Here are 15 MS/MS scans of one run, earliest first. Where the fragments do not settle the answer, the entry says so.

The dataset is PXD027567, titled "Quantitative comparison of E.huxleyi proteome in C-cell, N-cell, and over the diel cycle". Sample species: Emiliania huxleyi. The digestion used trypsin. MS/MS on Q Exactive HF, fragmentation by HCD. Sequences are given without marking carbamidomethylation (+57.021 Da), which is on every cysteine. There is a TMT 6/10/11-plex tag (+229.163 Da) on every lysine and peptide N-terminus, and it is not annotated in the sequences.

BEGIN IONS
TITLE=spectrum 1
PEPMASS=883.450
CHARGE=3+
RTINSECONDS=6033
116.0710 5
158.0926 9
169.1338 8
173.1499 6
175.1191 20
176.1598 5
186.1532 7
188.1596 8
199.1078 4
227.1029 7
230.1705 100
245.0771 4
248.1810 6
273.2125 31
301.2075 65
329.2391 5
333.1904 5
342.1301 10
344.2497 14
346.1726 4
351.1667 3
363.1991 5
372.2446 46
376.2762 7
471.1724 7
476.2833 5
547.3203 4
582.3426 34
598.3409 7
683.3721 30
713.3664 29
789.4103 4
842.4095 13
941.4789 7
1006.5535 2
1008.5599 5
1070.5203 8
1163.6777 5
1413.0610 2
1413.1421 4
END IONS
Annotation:
  158.0926 y1-NH3
  175.1191 y1
  199.1078 int. PE-CO
  227.1029 int. PE
  230.1705 tag ion
  245.0771 int. ED
  273.2125 a1
  301.2075 b1
  342.1301 int. PED
  344.2497 a2
  346.1726 y3-NH3
  363.1991 y3
  372.2446 b2
  471.1724 int. PEDE
  476.2833 y4
  547.3203 y5
  582.3426 y8 2+
  598.3409 b4
  683.3721 y10 2+
  713.3664 b5
  789.4103 y12 2+
  842.4095 b6
  941.4789 b7
  1070.5203 b8
  1163.6777 y8
Call: AAPEDEVEPDSDKCVAISTR with an M+1 precursor
Confidence in the match: 99%

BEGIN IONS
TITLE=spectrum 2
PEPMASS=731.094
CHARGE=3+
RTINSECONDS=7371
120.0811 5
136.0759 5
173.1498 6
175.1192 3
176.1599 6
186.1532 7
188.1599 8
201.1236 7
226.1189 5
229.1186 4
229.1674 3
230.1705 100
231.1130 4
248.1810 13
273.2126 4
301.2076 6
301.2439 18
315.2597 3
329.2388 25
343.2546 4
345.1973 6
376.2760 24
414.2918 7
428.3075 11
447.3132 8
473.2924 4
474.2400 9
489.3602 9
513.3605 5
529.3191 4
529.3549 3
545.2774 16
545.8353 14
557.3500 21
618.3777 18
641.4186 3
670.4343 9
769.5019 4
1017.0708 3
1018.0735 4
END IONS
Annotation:
  230.1705 tag ion
  301.2439 a1
  329.2388 b1
  376.2760 y1
  428.3075 b2
  447.3132 y2
  529.3549 a3
  545.8353 y6 2+
  557.3500 b3
  618.3777 y4
  670.4343 b4
  769.5019 b5
Call: VVEIVESDKDGNAK with an M+1 precursor
Confidence in the match: 99%

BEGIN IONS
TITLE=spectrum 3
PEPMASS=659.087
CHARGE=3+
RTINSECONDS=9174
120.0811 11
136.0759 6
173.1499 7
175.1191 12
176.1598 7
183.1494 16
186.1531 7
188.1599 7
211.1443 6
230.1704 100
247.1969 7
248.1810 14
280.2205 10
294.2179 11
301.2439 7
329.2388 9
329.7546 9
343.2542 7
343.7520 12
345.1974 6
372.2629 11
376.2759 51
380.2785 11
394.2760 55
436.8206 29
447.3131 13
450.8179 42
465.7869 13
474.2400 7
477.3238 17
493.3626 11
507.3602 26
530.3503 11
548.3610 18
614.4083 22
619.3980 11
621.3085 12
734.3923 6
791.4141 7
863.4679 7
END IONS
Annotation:
  230.1704 tag ion
  294.2179 b1 2+
  343.7520 b2 2+
  376.2759 y1
  394.2760 b3 2+
  450.8179 b4 2+
  477.3238 y2
  507.3602 b5 2+
  530.3503 y3-H2O
  548.3610 y3
  614.4083 b7 2+
  619.3980 y4
  863.4679 y6
Call: KVTLLVDEAATK
Confidence in the match: 99%

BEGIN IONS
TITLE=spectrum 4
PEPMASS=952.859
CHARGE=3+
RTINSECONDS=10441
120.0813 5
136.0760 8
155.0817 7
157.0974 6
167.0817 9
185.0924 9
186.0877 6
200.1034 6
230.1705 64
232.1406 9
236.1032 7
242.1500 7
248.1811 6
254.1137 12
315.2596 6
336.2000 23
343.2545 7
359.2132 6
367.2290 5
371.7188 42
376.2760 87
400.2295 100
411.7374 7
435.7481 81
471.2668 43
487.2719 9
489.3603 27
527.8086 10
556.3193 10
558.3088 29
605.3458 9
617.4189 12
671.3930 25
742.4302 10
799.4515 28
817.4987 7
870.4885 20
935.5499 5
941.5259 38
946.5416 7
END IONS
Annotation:
  186.0877 int. GAG
  200.1034 int. AGA
  230.1705 tag ion
  242.1500 int. LAG
  359.2132 b1
  376.2760 y1
  487.2719 b2
  489.3603 y2
  558.3088 b3
  617.4189 y3
  671.3930 b4
  742.4302 b5
  799.4515 b6
  817.4987 y5
  870.4885 b7
  941.5259 b8
  946.5416 y6
Call: EQALAGAALGAGAPSSAGSLEAEQLK with an M+1 precursor
Confidence in the match: 99%

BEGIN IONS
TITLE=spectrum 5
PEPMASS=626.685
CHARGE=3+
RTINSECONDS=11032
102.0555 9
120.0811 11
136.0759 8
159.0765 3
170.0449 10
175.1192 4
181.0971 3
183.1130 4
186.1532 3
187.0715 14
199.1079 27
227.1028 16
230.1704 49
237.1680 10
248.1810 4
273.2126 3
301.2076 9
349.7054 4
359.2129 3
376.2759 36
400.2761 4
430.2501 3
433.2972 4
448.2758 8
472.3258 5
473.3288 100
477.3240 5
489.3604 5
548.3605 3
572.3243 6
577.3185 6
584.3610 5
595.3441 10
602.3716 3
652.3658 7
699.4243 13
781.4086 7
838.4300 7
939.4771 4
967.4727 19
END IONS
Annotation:
  102.0555 immonium E
  120.0811 immonium F
  159.0765 int. GE-CO
  187.0715 int. GE
  199.1079 int. PE-CO
  227.1028 int. PE
  230.1704 tag ion
  237.1680 y2 2+
  273.2126 a1
  301.2076 b1
  376.2759 y1
  448.2758 b2
  473.3288 y2
  584.3610 y3-H2O
  595.3441 b3
  602.3716 y3
  652.3658 b4
  699.4243 y4
  781.4086 b5
  838.4300 b6
  939.4771 a7
  967.4727 b7
Call: AFFGEGEVLPEPK
Confidence in the match: 99%

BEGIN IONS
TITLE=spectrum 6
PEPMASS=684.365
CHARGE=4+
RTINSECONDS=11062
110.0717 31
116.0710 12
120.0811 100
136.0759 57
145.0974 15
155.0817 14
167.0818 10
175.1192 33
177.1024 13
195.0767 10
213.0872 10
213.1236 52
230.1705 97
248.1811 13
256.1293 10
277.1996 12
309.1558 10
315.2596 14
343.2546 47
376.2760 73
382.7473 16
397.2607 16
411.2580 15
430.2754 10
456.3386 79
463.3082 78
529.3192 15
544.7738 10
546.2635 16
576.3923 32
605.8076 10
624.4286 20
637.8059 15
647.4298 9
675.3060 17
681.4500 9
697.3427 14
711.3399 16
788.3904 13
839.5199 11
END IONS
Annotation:
  110.0717 immonium H
  120.0811 immonium F
  136.0759 immonium Y
  230.1705 tag ion
  376.2760 y1
  463.3082 y2
  529.3192 b3
  544.7738 b7 2+
  576.3923 y3
  637.8059 b9 2+
  647.4298 y4
  711.3399 b10 2+
Call: AIDM(+15.99)FHQEGFYVETATALSK with an M+2 precursor
Confidence in the match: 80%
Other possibilities: other (confidence 20%)

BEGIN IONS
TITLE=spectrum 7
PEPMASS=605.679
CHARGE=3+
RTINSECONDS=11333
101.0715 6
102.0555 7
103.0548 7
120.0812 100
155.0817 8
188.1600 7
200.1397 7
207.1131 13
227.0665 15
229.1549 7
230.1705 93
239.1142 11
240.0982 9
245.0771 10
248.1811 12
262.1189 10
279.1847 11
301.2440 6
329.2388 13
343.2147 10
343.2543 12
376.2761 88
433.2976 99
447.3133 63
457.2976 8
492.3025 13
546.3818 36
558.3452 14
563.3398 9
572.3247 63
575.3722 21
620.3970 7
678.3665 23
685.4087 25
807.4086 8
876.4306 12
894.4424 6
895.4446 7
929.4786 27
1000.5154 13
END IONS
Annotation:
  102.0555 immonium E
  120.0812 immonium F
  227.0665 int. DE-H2O
  230.1705 tag ion
  245.0771 int. DE
  262.1189 int. FN
  301.2440 a1
  329.2388 b1
  376.2761 y1
  433.2976 y2
  492.3025 b2
  546.3818 y3
  563.3398 b3
  678.3665 b4
  807.4086 b5
  876.4306 b6-H2O
  894.4424 b6
  895.4446 b6 M+1
Call: VYADESFNLLGK with an M+1 precursor
Confidence in the match: 99%

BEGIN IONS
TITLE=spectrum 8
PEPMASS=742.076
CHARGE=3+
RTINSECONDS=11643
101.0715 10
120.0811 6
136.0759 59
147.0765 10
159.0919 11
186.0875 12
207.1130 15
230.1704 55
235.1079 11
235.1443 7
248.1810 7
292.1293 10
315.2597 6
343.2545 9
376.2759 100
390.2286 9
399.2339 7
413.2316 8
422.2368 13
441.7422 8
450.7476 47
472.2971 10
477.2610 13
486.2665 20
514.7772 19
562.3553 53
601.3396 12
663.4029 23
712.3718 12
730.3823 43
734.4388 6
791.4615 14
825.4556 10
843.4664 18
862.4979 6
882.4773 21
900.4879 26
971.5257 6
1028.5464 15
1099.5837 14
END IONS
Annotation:
  136.0759 immonium Y
  159.0919 immonium W
  186.0875 int. GAG
  207.1130 int. YA-CO
  230.1704 tag ion
  235.1079 int. YA
  292.1293 int. YAG
  315.2597 a1
  343.2545 b1
  376.2759 y1
  472.2971 b2
  562.3553 y2
  601.3396 b3
  663.4029 y3
  712.3718 b4-H2O
  730.3823 b4
  734.4388 y4
  791.4615 y5
  825.4556 b5-H2O
  843.4664 b5
  862.4979 y6
  882.4773 b6-H2O
  900.4879 b6
  971.5257 b7
  1028.5464 b8
  1099.5837 b9
Call: IEEEIGAGAVYAGATWK with an M+1 precursor
Confidence in the match: 99%

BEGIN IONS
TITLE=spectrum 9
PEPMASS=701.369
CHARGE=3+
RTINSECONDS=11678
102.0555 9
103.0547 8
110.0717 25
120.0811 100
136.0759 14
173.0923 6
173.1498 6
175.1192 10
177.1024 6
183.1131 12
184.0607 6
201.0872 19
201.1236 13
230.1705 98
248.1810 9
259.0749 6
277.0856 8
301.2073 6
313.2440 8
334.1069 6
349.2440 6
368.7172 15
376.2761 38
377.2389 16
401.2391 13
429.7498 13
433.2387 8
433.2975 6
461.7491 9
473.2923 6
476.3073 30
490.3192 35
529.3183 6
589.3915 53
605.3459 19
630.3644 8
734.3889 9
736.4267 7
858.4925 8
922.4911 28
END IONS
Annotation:
  102.0555 immonium E
  120.0811 immonium F
  173.0923 int. AE-CO
  201.0872 int. AE
  230.1705 tag ion
  259.0749 int. M(+15.99)E-H2O
  277.0856 int. M(+15.99)E
  334.1069 int. M(+15.99)EG
  349.2440 a1
  376.2761 y1
  377.2389 b1
  473.2923 y2-NH3
  476.3073 b2
  490.3192 y2
  589.3915 b3
  605.3459 y3
  734.3889 y4
  736.4267 b4
  858.4925 b6-CH4SO
  922.4911 b6
Call: FVLM(+15.99)EGFAEVEDNK
Confidence in the match: 99%

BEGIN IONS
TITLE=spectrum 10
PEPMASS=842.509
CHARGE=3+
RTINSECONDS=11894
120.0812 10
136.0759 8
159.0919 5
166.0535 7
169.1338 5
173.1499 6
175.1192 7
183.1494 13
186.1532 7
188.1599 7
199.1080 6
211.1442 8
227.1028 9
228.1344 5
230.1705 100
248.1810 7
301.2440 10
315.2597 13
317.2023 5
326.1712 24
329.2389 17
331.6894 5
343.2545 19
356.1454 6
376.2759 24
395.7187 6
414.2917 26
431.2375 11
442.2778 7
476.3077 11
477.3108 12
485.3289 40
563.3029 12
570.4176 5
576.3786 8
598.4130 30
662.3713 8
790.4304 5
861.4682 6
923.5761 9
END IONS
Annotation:
  230.1705 tag ion
  315.2597 a1
  326.1712 int. PLD
  343.2545 b1
  356.1454 int. PEE
  376.2759 y1
  414.2917 b2
  485.3289 b3
  570.4176 a4
  598.4130 b4
  923.5761 b7
Call: LAALPLDLPEEAAAEGKK with an M+2 precursor
Confidence in the match: 90%

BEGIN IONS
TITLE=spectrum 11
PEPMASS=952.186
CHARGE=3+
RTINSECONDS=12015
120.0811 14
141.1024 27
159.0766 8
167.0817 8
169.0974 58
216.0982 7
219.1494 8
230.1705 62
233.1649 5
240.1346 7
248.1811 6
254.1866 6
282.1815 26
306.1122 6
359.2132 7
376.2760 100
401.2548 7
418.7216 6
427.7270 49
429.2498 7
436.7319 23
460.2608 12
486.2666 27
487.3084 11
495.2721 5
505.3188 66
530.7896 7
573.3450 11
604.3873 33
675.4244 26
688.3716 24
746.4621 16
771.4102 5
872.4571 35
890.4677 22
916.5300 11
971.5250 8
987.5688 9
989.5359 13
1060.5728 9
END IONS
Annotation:
  120.0811 immonium F
  141.1024 int. PA-CO
  159.0766 int. AS
  169.0974 int. PA
  216.0982 int. SQ
  230.1705 tag ion
  282.1815 int. PAI
  306.1122 int. ASM(+15.99)
  359.2132 b1
  376.2760 y1
  429.2498 int. PAIF
  460.2608 b2
  487.3084 y2-H2O
  505.3188 y2
  573.3450 b3
  604.3873 y3
  675.4244 y4
  688.3716 b4
  746.4621 y5
  771.4102 b5-H2O
  872.4571 b6-H2O
  890.4677 b6
  916.5300 y7-CH4SO
  971.5250 b7-H2O
  987.5688 y8-CH4SO
  989.5359 b7
  1060.5728 b8
Call: ETLDTTVASQPAIFVASM(+15.99)AAVEK with an M+1 precursor
Confidence in the match: 98%

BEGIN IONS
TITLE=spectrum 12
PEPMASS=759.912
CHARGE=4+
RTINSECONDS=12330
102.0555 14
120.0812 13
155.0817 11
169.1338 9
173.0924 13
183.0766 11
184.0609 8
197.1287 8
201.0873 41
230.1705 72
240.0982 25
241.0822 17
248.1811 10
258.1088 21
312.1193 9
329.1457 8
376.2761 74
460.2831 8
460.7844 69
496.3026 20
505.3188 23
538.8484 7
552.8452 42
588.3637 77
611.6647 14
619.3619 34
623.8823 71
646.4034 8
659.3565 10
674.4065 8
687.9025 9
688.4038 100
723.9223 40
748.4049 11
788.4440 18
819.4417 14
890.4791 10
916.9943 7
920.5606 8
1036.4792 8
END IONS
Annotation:
  102.0555 immonium E
  120.0812 immonium F
  173.0924 int. AE-CO
  183.0766 int. AE-H2O
  201.0873 int. AE
  230.1705 tag ion
  240.0982 int. EQ-H2O
  258.1088 int. EQ
  329.1457 int. AEQ
  376.2761 y1
  460.7844 b4 2+
  496.3026 b5 2+
  505.3188 y2
  552.8452 b6 2+
  588.3637 b7 2+
  619.3619 y3
  623.8823 b8 2+
  688.4038 b9 2+
  723.9223 b10 2+
  748.4049 y4
  788.4440 b11 2+
  819.4417 y5
  890.4791 y6
  916.9943 b13 2+
  920.5606 b4
Call: FKADALAAEAEQEAEIAAENEK with an M+1 precursor
Confidence in the match: 99%

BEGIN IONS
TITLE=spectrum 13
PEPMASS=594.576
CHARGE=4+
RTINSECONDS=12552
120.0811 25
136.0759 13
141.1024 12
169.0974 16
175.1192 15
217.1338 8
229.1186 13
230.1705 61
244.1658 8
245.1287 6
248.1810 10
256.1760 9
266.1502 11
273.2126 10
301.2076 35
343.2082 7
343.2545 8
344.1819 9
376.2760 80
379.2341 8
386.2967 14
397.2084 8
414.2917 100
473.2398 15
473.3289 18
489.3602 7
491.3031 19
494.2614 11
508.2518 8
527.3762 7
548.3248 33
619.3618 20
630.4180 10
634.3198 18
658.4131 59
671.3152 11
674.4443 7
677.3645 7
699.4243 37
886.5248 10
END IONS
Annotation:
  120.0811 immonium F
  141.1024 int. AP-CO
  169.0974 int. AP
  217.1338 int. PF-CO
  229.1186 int. LD
  230.1705 tag ion
  245.1287 int. PF
  266.1502 y3-NH3 2+
  273.2126 a1
  301.2076 b1
  376.2760 y1
  379.2341 int. PPAL
  386.2967 a2
  397.2084 int. LDAP
  414.2917 b2
  473.2398 int. PFLD
  491.3031 y2
  494.2614 int. PPALD
  548.3248 y3
  619.3618 y4
  630.4180 a4
  658.4131 b4
  886.5248 b6
Call: AIPFLDAPPALDGTM(+15.99)AGDK with an M+1 precursor
Confidence in the match: 85%
Other possibilities: other (confidence 15%)

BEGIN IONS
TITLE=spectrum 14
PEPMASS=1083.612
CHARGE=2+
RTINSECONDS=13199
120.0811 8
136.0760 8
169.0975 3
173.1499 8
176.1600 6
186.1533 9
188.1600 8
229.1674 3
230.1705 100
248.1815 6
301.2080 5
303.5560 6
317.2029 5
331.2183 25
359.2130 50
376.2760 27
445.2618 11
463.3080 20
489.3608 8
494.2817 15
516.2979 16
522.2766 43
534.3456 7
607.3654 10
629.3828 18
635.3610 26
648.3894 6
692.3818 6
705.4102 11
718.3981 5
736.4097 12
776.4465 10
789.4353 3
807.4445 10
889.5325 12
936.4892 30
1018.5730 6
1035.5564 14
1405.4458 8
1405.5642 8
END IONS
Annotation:
  136.0760 immonium Y
  230.1705 tag ion
  331.2183 a1
  359.2130 b1
  376.2760 y1
  463.3080 y2
  494.2817 a2
  522.2766 b2
  534.3456 y3
  607.3654 a3
  635.3610 b3
  648.3894 y4
  705.4102 y5
  718.3981 b4-H2O
  736.4097 b4
  776.4465 y6
  789.4353 b5-H2O
  807.4445 b5
  889.5325 y7
  936.4892 b6
  1018.5730 y8
  1035.5564 b7
Call: EYLTAEVLELAGNASK
Confidence in the match: 99%

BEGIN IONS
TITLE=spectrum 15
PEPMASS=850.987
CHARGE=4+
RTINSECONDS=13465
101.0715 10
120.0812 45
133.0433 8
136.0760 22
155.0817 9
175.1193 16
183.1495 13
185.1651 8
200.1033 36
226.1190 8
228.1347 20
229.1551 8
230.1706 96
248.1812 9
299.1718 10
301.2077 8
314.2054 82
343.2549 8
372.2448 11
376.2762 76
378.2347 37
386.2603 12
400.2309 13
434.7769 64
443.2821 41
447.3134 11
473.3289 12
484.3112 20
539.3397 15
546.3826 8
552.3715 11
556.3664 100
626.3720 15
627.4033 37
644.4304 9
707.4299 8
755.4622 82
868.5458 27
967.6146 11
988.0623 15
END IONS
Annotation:
  101.0715 immonium Q
  133.0433 immonium C(cam)
  136.0760 immonium Y
  200.1033 int. AQ
  228.1347 int. VQ
  230.1706 tag ion
  299.1718 int. VQA
  301.2077 b1
  372.2448 b2
  376.2762 y1
  443.2821 b3
  539.3397 y2
  552.3715 int. PPK
  556.3664 b4
  626.3720 y3
  627.4033 b5
  755.4622 b6
  868.5458 b7
  967.6146 b8
  988.0623 y13 2+
Call: AAALAQLVVQACPPKPLSELEESYK with an M+1 precursor
Confidence in the match: 99%